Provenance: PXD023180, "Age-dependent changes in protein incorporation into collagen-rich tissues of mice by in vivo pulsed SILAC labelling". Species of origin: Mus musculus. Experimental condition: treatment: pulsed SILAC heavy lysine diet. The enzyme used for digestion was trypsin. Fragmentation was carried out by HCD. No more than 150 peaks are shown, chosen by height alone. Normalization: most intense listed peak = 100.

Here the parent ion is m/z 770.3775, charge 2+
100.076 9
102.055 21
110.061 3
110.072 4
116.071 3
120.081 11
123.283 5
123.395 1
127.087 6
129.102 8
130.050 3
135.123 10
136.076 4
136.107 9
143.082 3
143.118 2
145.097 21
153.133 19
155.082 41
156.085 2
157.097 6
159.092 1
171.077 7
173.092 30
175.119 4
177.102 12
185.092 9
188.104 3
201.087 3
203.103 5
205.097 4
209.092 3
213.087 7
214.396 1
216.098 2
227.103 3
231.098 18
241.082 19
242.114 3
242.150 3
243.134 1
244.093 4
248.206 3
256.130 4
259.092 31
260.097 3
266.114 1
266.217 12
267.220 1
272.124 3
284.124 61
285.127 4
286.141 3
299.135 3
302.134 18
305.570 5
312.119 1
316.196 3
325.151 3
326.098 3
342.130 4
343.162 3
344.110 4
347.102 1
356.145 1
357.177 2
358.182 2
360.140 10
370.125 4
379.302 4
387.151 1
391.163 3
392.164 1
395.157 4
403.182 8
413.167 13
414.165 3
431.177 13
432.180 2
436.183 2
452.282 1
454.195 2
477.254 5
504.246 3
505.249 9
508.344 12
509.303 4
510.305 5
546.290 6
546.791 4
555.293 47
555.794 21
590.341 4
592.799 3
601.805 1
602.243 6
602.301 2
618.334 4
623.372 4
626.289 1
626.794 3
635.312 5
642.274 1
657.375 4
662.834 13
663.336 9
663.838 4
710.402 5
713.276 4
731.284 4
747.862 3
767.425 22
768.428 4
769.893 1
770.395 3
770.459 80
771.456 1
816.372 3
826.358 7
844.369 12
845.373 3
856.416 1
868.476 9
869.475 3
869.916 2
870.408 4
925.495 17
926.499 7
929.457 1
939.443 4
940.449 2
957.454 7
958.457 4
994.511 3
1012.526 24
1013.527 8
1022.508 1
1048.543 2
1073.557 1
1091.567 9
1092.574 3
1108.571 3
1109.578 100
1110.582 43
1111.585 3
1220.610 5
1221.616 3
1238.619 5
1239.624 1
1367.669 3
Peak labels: 102.06 imm. E, 135.12 y1-H2O, 136.11 y1-NH3, 145.10 a2, 153.13 y1, 155.08 b2-H2O, 156.09 b2-H2O+i, 157.10 int. PS-CO, 173.09 b2, 185.09 int. PS, 203.10 int. TE-CO, 209.09 int. EP-H2O, 213.09 int. TE-H2O, 216.10 int. GTG, 227.10 int. EP, 231.10 int. TE, 241.08 int. EE-H2O, 242.11 int. PSG, 243.13 int. EL, 248.21 y2-H2O, 259.09 int. EE, 260.10 int. EE+i, 266.22 y2, 267.22 y2+i, 284.12 b3-H2O, 285.13 b3-H2O+i, 302.13 b3, 342.13 int. TEE-H2O, 343.16 int. PSGT, 356.15 int. EEP, 360.14 int. TEE, 379.30 y3, 403.18 a4, 413.17 b4-H2O, 414.17 b4-H2O+i, 431.18 b4, 432.18 b4+i, 508.34 y4, 546.29 y11-H2O²⁺, 546.79 y11-H2O²⁺+i, 555.29 y11²⁺, 555.79 y11²⁺+i, 623.37 y5, 710.40 y6, 767.43 y7, 768.43 y7+i, 868.48 y8, 869.48 y8+i, 925.50 y9, 926.50 y9+i, 994.51 y10-H2O, 1012.53 y10, 1013.53 y10+i, 1091.57 y11-H2O, 1092.57 y11-H2O+i, 1109.58 y11, 1110.58 y11+i, 1111.59 y11+2i, 1220.61 y12-H2O, 1221.62 y12-H2O+i, 1238.62 y12, 1239.62 y12+i, 1367.67 y13
ID: ATEEPSGTGSDELIK[Label:13C(6)]
Conf.: confident
From protein: Caveolae-associated protein 1 (Cavin1, O54724); Residues: 33-47; Measured neutral mass: 1538.740 Da; Residues whose order the peaks leave open: A1-T2